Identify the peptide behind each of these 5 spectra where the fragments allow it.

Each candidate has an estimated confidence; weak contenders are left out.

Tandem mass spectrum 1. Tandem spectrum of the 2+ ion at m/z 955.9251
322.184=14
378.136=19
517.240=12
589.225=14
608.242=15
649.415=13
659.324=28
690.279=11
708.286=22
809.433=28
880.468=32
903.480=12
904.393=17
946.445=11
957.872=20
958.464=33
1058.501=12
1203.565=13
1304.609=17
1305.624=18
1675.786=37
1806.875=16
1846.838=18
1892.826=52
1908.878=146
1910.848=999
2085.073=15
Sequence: M[Oxidation]ETASATC[Carbamidomethyl]YAC[Carbamidomethyl]K[hydroxyisobutyryl]LFR (confidence 40%)
Peaks accounted for:
  322.184 y2
  378.136 b3
  589.225 b6-18
  690.279 b7-18
  708.286 b7
  809.433 y5
  880.468 y6
  1203.565 y8
  1304.609 y9
  1305.624 y9 isotope
  1910.848 p

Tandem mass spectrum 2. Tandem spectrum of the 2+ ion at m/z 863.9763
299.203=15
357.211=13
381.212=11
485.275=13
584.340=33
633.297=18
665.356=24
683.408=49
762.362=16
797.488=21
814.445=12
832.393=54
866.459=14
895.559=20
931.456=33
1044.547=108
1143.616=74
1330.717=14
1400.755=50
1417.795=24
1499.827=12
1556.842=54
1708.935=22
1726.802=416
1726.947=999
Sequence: VAGVAK[Carboxymethyl]VLVAQHDAYK (confidence 75%)
Peaks accounted for:
  357.211 int(VAK[Carboxymethyl])
  381.212 y3
  584.340 b6
  633.297 y5
  665.356 y11(2+)
  683.408 b7
  814.445 y15(2+)
  832.393 y7
  895.559 b9
  931.456 y8
  1044.547 y9
  1143.616 y10
  1400.755 y12
  1417.795 b14
  1499.827 y13
  1556.842 y14
  1726.947 p

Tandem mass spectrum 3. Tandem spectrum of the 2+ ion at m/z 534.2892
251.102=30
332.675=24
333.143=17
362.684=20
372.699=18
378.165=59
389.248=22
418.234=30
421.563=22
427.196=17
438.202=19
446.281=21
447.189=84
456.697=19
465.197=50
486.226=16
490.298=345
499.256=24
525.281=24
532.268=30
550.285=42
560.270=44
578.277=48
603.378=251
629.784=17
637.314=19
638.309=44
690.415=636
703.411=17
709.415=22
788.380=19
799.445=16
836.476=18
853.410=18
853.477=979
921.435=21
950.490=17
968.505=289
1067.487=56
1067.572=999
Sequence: VDYSITK[hydroxyisobutyryl]R (confidence 90%)
Modifications: hydroxyisobutyrylation on K7
Precursor error: -1.9 ppm
Bond coverage: 6 of 7
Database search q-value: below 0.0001
Residues whose order the peaks leave open: K7-R8
Peaks accounted for:
  251.102 int(YS)
  378.165 b3
  389.248 y2
  418.234 y6-18(2+)
  447.189 b4-18
  465.197 b4
  490.298 y3
  525.281 p-18(2+)
  550.285 a5
  560.270 b5-18
  578.277 b5
  603.378 y4
  690.415 y5
  853.477 y6
  950.490 y7-18
  968.505 y7
  1067.572 p

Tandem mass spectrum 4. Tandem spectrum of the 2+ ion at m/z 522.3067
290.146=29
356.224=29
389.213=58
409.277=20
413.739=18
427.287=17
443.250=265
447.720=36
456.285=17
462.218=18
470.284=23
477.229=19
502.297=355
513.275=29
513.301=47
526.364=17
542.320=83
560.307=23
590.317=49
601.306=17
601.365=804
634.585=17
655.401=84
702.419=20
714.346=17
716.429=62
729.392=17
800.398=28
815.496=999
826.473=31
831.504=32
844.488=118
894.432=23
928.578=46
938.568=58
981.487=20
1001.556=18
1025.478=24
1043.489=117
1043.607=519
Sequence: DIK[hydroxyisobutyryl]VLVDR (confidence 90%)
Modifications: hydroxyisobutyrylation on K3
Precursor error: -3.3 ppm
Bond coverage: 6 of 7
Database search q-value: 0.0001
Residues whose order the peaks leave open: D7-R8
Peaks accounted for:
  290.146 y2
  389.213 y3
  427.287 int(IK[hydroxyisobutyryl]V)
  443.250 b3
  456.285 y7-17(2+)
  502.297 y4
  513.301 p-18(2+)
  542.320 b4
  601.365 y5
  655.401 b5
  815.496 y6
  928.578 y7
  1043.607 p

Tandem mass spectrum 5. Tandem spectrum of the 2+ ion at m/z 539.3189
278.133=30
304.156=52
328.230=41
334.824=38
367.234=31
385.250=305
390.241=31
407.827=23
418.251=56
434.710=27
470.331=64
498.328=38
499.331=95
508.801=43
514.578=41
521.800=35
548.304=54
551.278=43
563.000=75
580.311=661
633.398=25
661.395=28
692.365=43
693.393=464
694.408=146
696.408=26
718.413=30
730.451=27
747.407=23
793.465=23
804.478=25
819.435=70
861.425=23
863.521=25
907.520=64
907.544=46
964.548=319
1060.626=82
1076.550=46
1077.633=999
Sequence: LGK[hydroxyisobutyryl]LYLER (confidence 90%)
Modifications: hydroxyisobutyrylation on K3
Precursor error: +0.2 ppm
Bond coverage: 6 of 7
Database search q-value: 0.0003
Residues whose order the peaks leave open: E7-R8
Peaks accounted for:
  304.156 y2
  367.234 b3-18
  385.250 b3
  390.241 int(LYL)
  470.331 a4
  498.328 b4
  548.304 int(GK[hydroxyisobutyryl]LY)
  580.311 y4
  633.398 a5
  661.395 b5
  693.393 y5
  907.520 y6
  964.548 y7
  1077.633 p

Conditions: Sample organism: Mus musculus. The proteins had been digested by trypsin. The data come from timsTOF Pro. These are deconvoluted peaks, so an ion of higher charge, the precursor included, can appear at its 1+ m/z.